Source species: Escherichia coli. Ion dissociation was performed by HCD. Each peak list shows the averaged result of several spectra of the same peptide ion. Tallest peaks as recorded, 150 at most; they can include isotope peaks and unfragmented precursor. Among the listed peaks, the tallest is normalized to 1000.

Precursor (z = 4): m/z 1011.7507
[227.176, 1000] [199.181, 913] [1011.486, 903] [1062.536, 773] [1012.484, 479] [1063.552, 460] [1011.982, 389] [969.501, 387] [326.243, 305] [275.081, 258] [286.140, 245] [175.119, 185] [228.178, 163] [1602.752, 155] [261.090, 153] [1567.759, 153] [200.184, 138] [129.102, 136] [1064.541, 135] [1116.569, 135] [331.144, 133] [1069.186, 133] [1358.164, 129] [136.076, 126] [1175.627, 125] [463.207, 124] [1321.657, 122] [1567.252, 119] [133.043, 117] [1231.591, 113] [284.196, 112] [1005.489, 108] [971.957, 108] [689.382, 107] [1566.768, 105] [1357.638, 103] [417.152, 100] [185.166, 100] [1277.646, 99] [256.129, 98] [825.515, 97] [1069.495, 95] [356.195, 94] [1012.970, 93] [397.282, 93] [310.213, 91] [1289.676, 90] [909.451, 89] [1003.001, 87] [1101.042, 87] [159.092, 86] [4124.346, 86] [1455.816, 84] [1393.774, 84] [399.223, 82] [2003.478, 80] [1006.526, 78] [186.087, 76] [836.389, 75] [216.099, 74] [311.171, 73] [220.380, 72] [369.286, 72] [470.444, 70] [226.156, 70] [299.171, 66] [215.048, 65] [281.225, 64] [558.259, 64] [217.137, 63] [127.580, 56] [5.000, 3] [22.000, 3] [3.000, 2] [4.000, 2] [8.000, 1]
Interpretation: IIVAC(cam)GGAVATSTMAAEEIKELC(cam)QNHNIPFELIQC(cam)R
Est. probability: 0.90
Alternatives: none in contention
Modifications: carbamidomethylation on C5, carbamidomethylation on C23 and carbamidomethylation on C35 | Elemental formula: C172H283N49O55S4 | Intensity explained: 48% | Residues whose order the peaks leave open: C5-A10, T11-H26, P29-E31, Q34-C35
Annotated peaks: 175.119 (y(1) +R) | 463.207 (y(3) +QC(cam)) | 689.382 (y(5) +LI) | 1062.536 (y(8) +PFE) | 1175.627 (y(9) +I) | 1289.676 (y(10) +N) | 1566.768 (y(26)(2+)) | 227.176 (b(2) +II) | 326.243 (b(3) +V) | 397.282 (b(4) +A) | 199.181 (a(2)) | 369.286 (a(4)) | 186.087 (int GGA) | 275.081 (int C(cam)GG) | 284.196 (int IVA) | 299.171 (int GAVA) | 331.144 (int VAC(cam)) | 133.043 (immonium C(cam)) | 200.184 (a(2) M+1) | 228.178 (b(2) M+1) | 1063.552 (y(8) M+1) | 1064.541 (y(8) M+2) | 1567.252 (y(26)(2+) M+1) | 1567.759 (y(26)(2+) M+2)